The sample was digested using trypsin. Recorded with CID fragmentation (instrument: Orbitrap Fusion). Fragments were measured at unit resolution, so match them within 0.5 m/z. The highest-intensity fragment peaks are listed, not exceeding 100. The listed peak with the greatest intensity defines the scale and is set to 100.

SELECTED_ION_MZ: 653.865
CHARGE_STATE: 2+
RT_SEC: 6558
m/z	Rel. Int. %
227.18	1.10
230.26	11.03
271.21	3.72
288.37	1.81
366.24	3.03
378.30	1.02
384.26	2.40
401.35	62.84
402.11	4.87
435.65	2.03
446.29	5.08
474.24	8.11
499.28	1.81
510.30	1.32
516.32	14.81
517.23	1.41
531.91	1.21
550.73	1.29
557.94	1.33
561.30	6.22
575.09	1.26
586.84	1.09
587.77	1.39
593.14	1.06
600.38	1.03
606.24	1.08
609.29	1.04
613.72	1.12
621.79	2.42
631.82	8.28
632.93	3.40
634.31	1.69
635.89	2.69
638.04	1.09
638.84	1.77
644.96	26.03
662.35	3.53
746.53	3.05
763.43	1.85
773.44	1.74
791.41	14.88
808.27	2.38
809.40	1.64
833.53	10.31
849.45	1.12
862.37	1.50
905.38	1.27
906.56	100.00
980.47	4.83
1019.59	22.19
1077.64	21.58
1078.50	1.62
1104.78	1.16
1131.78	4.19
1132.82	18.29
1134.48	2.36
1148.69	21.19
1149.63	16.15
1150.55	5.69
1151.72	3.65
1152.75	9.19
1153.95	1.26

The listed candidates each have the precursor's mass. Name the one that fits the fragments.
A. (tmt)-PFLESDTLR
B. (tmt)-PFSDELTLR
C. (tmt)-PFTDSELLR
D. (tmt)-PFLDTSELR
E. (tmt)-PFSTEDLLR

The answer is E.

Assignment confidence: 0.99
Fragment matches:
ion	m/z
y2-NH3	271.21
y3-NH3	384.26
y3	401.35
a2	446.29
b2	474.24
y4	516.32
y4 isotope	517.23
b3	561.30
p-H2O++	644.96
b4	662.35
y6	746.53
b5	791.41
y7	833.53
b6	906.56
y8	980.47
b7	1019.59
b8	1132.82